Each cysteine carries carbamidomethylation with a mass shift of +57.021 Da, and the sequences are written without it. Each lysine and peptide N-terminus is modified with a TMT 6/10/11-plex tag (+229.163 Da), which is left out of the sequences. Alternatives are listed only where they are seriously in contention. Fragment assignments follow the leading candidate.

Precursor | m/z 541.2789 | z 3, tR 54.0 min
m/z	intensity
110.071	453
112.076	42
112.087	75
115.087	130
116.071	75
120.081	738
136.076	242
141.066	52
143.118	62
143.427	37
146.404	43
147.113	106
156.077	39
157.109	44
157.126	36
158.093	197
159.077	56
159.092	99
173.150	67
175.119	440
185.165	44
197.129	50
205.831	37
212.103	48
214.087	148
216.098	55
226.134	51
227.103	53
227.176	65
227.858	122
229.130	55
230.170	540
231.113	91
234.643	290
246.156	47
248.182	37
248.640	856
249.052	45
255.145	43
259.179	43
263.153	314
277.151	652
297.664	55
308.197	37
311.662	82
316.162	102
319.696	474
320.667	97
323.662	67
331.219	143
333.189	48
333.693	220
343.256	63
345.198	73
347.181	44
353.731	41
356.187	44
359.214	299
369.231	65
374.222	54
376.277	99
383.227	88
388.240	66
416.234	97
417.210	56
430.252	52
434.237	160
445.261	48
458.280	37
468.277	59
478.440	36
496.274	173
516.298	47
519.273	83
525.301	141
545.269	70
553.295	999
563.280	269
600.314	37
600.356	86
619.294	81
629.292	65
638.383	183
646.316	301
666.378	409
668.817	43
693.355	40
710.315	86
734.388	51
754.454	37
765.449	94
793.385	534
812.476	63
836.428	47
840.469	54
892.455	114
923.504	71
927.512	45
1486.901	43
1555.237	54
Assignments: 175.12 y1 | 246.16 y2 | 333.19 y3 | 434.24 y4 | 563.28 y5 | 710.32 y6 | 359.21 b1 | 496.27 b2 | 248.64 b2++ | 553.30 b3 | 277.15 b3++ | 666.38 b4 | 333.69 b4++ | 765.45 b5 | 383.23 b5++ | 157.11 y1-H2O | 158.09 y1-NH3 | 229.13 y2-NH3 | 316.16 y3-NH3 | 417.21 y4-NH3 | 545.27 y5-H2O | 646.32 y6-CH4SO | 793.39 y7-CH4SO | 892.46 y8-CH4SO | 374.22 b5-H2O++ | 331.22 a1 | 468.28 a2 | 525.30 a3 | 638.38 a4 | 141.07 SA-H2O internal | 159.08 SA internal | 110.07 imm. H | 112.09 imm. R-NH3 | 120.08 imm. F | 230.17 whole tag
Sequence: EHGLVFM(ox)ETSAR
Assignment confidence: 0.99
Modifications: oxidation on M7
Theoretical neutral mass: 1620.8133 Da
Precursor error: +1.0 ppm
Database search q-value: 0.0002
Order not fixed by the main ion series: none

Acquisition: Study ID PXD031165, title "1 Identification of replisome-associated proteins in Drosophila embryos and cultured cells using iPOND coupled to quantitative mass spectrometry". Sample organism: Drosophila melanogaster. The sample: extract: iPOND streptavidin pull-down of EdU-labelled nascent chromatin; multiplexed conditions: EdU pulse and thymidine chase replicates. Cleavage enzyme: trypsin. Ion dissociation was performed by HCD.